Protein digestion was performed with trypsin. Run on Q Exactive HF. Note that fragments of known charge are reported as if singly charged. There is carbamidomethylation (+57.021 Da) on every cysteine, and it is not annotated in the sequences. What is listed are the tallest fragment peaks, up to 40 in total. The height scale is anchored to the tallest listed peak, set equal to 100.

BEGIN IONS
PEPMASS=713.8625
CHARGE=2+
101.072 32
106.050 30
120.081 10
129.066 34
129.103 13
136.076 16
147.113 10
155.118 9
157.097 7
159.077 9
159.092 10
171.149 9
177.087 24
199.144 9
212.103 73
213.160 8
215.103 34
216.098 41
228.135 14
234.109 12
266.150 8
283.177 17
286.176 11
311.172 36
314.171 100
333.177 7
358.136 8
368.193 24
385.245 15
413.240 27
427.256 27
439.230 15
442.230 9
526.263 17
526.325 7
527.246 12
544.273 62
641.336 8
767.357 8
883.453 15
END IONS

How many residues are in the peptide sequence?
Its length is 15 residues.

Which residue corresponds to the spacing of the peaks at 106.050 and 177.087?
The two peaks differ by 71.037; this matches alanine (A), residue mass 71.037.

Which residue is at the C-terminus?
Serine, i.e. S.

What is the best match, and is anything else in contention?
VDVVLNDGAPNVGAS
Match confidence: secure

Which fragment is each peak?
internal-GA-CO = 101.07 | y1 = 106.05 | internal-GA = 129.07 | internal-VG-CO = 129.10 | internal-VG = 157.10 | y2-H2O = 159.08 | internal-VV-CO = 171.15 | y2 = 177.09 | internal-VV = 199.14 | internal-PN = 212.10 | internal-VL = 213.16 | b2 = 215.10 | y3-H2O = 216.10 | internal-LN = 228.14 | y3 = 234.11 | a3 = 286.18 | internal-PNV = 311.17 | b3 = 314.17 | y4 = 333.18 | internal-NDGA = 358.14 | internal-PNVG = 368.19 | a4 = 385.25 | b4 = 413.24 | internal-DVVL = 427.26 | internal-PNVGA = 439.23 | internal-VLND = 442.23 | y6-H2O = 526.26 | b5 = 526.33 | y6-NH3 = 527.25 | y6 = 544.27 | b9 = 883.45

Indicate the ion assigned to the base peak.
The peak at m/z 314.171 is assigned to b3, which represents the first 3 residues (VDV), charge 1+.

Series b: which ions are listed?
b2, b3, b4, b5 and b9.

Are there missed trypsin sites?
Missed cleavages: none.

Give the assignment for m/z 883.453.
The ion at m/z 883.453 is b9, corresponding to the first 9 residues (VDVVLNDGA), charge 1+.